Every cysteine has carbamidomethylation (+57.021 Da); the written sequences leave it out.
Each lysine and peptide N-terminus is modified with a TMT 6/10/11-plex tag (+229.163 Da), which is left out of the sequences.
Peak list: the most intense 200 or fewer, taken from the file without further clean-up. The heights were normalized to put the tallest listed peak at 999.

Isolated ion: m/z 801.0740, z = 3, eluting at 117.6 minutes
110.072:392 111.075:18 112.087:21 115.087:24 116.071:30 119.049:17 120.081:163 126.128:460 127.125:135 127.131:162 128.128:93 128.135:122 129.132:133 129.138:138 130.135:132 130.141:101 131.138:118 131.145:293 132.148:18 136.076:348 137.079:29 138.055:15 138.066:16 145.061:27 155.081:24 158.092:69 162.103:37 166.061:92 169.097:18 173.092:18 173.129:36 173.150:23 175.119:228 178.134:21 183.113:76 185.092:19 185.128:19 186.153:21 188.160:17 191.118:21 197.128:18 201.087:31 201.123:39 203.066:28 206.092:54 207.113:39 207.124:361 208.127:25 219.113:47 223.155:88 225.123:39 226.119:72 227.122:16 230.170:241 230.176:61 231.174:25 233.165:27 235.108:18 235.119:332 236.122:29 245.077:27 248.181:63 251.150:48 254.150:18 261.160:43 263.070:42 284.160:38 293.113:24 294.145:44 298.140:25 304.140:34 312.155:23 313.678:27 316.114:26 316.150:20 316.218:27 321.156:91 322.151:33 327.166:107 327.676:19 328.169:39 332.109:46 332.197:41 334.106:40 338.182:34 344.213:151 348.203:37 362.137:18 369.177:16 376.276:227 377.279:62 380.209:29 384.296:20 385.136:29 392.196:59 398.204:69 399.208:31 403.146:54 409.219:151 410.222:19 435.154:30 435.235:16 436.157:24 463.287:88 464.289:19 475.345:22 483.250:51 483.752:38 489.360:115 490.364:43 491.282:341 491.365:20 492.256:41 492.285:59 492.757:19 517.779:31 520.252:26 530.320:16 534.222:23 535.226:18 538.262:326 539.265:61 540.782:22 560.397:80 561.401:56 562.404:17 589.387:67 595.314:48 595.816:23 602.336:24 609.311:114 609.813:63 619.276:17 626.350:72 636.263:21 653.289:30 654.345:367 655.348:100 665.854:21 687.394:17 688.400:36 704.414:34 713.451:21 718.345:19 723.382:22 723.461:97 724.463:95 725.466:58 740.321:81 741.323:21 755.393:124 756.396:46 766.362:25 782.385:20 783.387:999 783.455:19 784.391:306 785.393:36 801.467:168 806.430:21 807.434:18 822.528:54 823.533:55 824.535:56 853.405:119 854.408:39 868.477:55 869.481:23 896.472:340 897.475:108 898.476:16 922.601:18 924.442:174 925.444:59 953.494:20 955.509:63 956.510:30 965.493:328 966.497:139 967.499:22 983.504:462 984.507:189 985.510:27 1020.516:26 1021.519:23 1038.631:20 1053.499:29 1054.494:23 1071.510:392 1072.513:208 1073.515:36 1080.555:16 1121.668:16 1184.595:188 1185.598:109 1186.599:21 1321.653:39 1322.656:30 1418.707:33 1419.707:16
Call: NFYELSPHIFALSDEAYR
P(correct): 99%
Close rivals: -
Error: +2.0 ppm | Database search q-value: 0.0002 | Neutral mass: 2400.200 Da | Order not fixed by the main ion series: none
Assignments:
mz,ion
110.072,H immonium
111.075,H immonium 13C
112.087,R-NH3 immonium
120.081,F immonium
126.128,reporter
127.125,reporter
127.131,reporter
128.128,reporter
128.135,reporter
129.132,reporter
129.138,reporter
130.135,reporter
130.141,reporter
131.138,reporter
131.145,reporter
132.148,reporter 13C
136.076,Y immonium
137.079,Y immonium 13C
158.092,y1-NH3
173.092,internal-EA-CO
173.129,internal-LS-CO
175.119,y1
183.113,internal-LS-H2O
185.092,internal-SP
185.128,internal-AL
191.118,internal-FA-CO
201.087,internal-EA
201.123,internal-LS
203.066,internal-SD
207.113,internal-AY-CO
207.124,internal-PH-CO
208.127,internal-PH-CO 13C
219.113,internal-FA
223.155,internal-HI-CO
230.170,intact tag
231.174,intact tag 13C
233.165,internal-IF-CO
235.108,internal-AY
235.119,internal-PH
236.122,internal-PH 13C
245.077,internal-DE
251.150,internal-HI
261.160,internal-IF
293.113,internal-YE
298.140,internal-LSD-H2O
304.140,internal-SPH-H2O
316.114,internal-DEA
316.150,internal-LSD
316.218,a1
321.156,y2-NH3
322.151,internal-SPH
332.109,internal-SDE
332.197,internal-IFA
338.182,y2
344.213,b1
348.203,internal-PHI
392.196,y3-NH3
403.146,internal-SDEA
409.219,y3
410.222,y3 13C
435.235,internal-LSPH
463.287,a2
464.289,a2 13C
491.282,b2
492.285,b2 13C
520.252,y4-H2O
538.262,y4
539.265,y4 13C
609.311,b8++
609.813,b8++ 13C
626.350,a3
636.263,y5-NH3
653.289,y5
654.345,b3
655.348,b3 13C
665.854,b9++
740.321,y6
741.323,y6 13C
755.393,a4
756.396,a4 13C
766.362,b4-NH3
783.387,b4
784.391,b4 13C
785.393,b4 13C2
853.405,y7
854.408,y7 13C
868.477,a5
869.481,a5 13C
896.472,b5
897.475,b5 13C
898.476,b5 13C2
924.442,y8
925.444,y8 13C
955.509,a6
956.510,a6 13C
965.493,b6-H2O
966.497,b6-H2O 13C
967.499,b6-H2O 13C2
983.504,b6
984.507,b6 13C
985.510,b6 13C2
1053.499,y9-H2O
1054.494,y9-H2O 13C
1071.510,y9
1072.513,y9 13C
1073.515,y9 13C2
1080.555,b7
1184.595,y10
1185.598,y10 13C
1186.599,y10 13C2
1321.653,y11
1322.656,y11 13C
1418.707,y12
1419.707,y12 13C

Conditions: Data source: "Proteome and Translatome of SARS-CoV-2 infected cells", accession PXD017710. Taxonomy: Homo sapiens. Sample details: run type: fraction series; material: cells; fraction: 5. The digestion used trypsin. Fragmentation: HCD; instrument: Q Exactive HF.